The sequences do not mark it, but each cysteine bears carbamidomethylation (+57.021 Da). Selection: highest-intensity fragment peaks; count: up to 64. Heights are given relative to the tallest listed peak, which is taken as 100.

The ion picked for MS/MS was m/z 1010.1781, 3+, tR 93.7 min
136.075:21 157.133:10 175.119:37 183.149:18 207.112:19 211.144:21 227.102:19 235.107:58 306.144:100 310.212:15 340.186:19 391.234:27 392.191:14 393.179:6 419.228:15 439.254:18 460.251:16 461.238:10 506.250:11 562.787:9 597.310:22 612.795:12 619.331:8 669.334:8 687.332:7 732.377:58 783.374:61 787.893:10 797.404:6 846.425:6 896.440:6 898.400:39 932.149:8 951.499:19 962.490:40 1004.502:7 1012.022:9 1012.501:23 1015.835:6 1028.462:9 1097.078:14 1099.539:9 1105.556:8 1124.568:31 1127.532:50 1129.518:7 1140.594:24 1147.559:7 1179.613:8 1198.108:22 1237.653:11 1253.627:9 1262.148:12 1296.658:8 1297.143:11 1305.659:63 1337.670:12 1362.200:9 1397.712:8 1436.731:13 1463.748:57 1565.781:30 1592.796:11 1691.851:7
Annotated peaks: no assignments
Suggested sequence: unassigned

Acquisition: The sample analysed here came from Marchantia polymorpha. Experimental condition: run type: fraction series; material: thallus with rhizoids; pooled conditions: Tak-1, Tak-2, Mpfer-1, Mpmri-1; extract: strong cation exchange fractionation; fraction: SCX fraction 7. The peptides result from digestion with trypsin. Peptides were fragmented with HCD and the spectra were recorded on Q Exactive Plus.